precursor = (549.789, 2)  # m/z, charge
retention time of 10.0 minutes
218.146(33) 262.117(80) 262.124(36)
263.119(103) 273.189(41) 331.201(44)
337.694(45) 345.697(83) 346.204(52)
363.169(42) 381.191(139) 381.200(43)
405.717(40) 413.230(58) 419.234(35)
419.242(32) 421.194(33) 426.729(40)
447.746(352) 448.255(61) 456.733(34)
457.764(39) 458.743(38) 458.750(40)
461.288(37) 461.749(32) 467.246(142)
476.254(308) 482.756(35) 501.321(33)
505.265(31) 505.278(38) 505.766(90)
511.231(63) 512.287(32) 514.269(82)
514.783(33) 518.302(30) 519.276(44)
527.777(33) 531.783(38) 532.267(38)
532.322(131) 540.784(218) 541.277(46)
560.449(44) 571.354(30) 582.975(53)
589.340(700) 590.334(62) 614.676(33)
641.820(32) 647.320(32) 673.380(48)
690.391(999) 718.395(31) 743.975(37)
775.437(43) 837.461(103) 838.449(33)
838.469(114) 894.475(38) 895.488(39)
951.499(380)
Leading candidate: FGGFTGARKSA
Conf.: confident, 99%
Other contenders: nothing close
Modifications: none
Chemical formula: C49H75N15O14
Intensity explained: 63%
Bonds covered: 9 of 10
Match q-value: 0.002
Interpreted peaks: 262.117: b3; 345.697: y7^2; 363.169: int(GGFT); 419.234: y8^2; 447.746: y9^2; 461.288: y4; 461.749: b9^2; 467.246: y10-H2O^2; 476.254: y10^2; 505.265: b10^2; 532.322: y5; 540.784: precursor-H2O^2; 541.277: precursor-NH3^2; 589.340: y6; 690.391: y7; 837.461: y8; 894.475: y9; 951.499: y10

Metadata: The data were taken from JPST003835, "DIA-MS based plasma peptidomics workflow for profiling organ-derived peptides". The sample material stems from Mus musculus. Conditions of this sample: material: cerebellum; extract: endogenous peptide extract. Was there a digestion step? No, the peptides were measured without protease treatment. For these measurements the instrument was timsTOF HT.